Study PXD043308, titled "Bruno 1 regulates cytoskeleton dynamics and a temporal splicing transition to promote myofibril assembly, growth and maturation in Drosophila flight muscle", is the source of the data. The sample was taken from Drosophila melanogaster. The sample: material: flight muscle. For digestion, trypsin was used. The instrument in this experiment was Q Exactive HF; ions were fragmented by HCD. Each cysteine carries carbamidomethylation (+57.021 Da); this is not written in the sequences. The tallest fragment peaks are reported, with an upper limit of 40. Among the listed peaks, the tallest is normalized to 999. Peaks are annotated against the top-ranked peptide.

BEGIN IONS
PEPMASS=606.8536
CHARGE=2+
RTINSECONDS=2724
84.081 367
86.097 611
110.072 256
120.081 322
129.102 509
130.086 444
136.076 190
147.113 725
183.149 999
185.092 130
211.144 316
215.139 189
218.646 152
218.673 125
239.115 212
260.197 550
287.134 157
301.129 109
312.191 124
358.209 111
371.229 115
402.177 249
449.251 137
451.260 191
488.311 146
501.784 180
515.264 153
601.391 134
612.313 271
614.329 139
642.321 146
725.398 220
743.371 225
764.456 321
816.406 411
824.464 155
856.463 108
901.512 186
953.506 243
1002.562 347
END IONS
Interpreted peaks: 147.11 [y1], 260.20 [y2], 488.31 [y4], 601.39 [y5], 764.46 [y6], 901.51 [y7], 451.26 [y7^2], 1002.56 [y8], 501.78 [y8^2], 211.14 [b2], 312.19 [b3], 449.25 [b4], 612.31 [b5], 725.40 [b6], 824.46 [b7], 953.51 [b8], 129.10 [y1-H2O], 130.09 [y1-NH3], 371.23 [y3-H2O], 183.15 [a2], 215.14 [int. IT], 239.12 [int. TH], 301.13 [int. HY], 402.18 [int. THY], 515.26 [int. ITHY], 84.08 [imm(K-NH3)], 86.10 [imm(L/I)], 110.07 [imm(H)], 136.08 [imm(Y)]
Top hit: PITHYIVEIK, very strong
Modified residues: none
Formula: C58H93N13O15
Mass error: +1.0 ppm
Share of listed intensity explained: 81%
Backbone bonds with an ion: 8 of 9
Precursor neutral mass: 1211.693 Da